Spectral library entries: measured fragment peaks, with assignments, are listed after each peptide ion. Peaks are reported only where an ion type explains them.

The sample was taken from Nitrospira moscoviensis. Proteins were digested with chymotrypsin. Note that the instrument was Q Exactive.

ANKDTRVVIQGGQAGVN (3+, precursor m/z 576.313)
133.061 / 999 y1
169.060 / 49 b2-17
186.087 / 133 b2
215.103 / 39 y2-17
228.134 / 38 internal-AGV
232.129 / 51 y2
243.109 / 120 internal-QGG
257.125 / 38 internal-GQA
314.147 / 42 internal-GGQA
371.168 / 43 internal-QGGQ
499.295 / 29 b9^2
563.322 / 47 b10^2
591.835 / 46 b11^2
620.345 / 37 b12^2
620.846 / 37 b12^2 M+1
675.869 / 30 b13-17^2
684.381 / 79 b13^2
856.499 / 47 a8
884.493 / 66 b8
997.584 / 86 b9
1125.638 / 84 b10
1182.651 / 31 b11
1239.681 / 45 b12
Confidence: 99%

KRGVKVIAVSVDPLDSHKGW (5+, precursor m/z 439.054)
159.093 / 399 imm(W)
205.098 / 134 y1
262.119 / 182 y2
285.198 / 135 b2
325.728 / 155 b6-18^2
326.172 / 261 internal-DPL
334.733 / 123 b6^2
340.126 / 127 internal-DSH
353.195 / 146 internal-SHK
390.215 / 439 y3
391.276 / 162 b7^2
418.287 / 128 b8-17^2
426.794 / 425 b8^2
441.297 / 147 b4
468.220 / 292 internal-DSHK
470.241 / 999 y8^2
476.330 / 170 b9^2
519.844 / 322 b10^2
527.753 / 243 y9^2
550.266 / 138 internal-PLDSH
614.309 / 311 y5
668.462 / 182 b6
678.360 / 130 internal-PLDSHK
729.331 / 657 y6
842.421 / 314 y7
939.459 / 270 y8
Confidence: 99%

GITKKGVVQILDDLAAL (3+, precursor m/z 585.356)
132.102 / 999 y1
143.082 / 88 internal-AA
143.118 / 419 a2
171.113 / 178 b2
185.129 / 78 y2-18
201.124 / 126 internal-LD-28
203.140 / 605 y2
214.155 / 137 internal-QI-28
227.176 / 87 internal-IL
228.135 / 222 internal-VQ
229.118 / 152 internal-LD
230.150 / 90 internal-TK
242.151 / 105 internal-QI
256.167 / 31 b5-17^2
272.160 / 72 b3
341.219 / 45 internal-VQI
344.146 / 294 internal-LDD
415.180 / 75 internal-DDLA
456.289 / 47 b9^2
457.230 / 93 internal-ILDD
503.828 / 31 b10-18^2
512.832 / 102 b10^2
569.369 / 40 b11^2
626.885 / 79 b12^2
675.397 / 39 b13-18^2
684.399 / 535 b13^2
740.941 / 32 b14^2
783.513 / 86 b8
911.568 / 85 b9
1024.663 / 58 b10
1367.796 / 47 b13
Confidence: 99%

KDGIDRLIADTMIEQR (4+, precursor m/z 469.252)
143.118 / 75 internal-GI-28
158.093 / 133 y1-17
171.113 / 56 internal-GI
175.119 / 364 y1
217.082 / 51 internal-DT
226.119 / 92 b2-18
227.102 / 64 b2-17
244.130 / 130 b2
273.155 / 57 y4^2
286.150 / 195 y2-17
301.152 / 63 b3
303.178 / 928 y2
415.197 / 91 y3-17
432.221 / 999 y3
456.271 / 120 b8^2
491.790 / 81 b9^2
540.794 / 60 b10-17^2
545.306 / 904 y4
549.304 / 318 b10^2
590.826 / 92 b11-18^2
599.829 / 81 b11^2
676.349 / 103 y5
911.526 / 68 b8
1097.598 / 132 b10
Confidence: 99%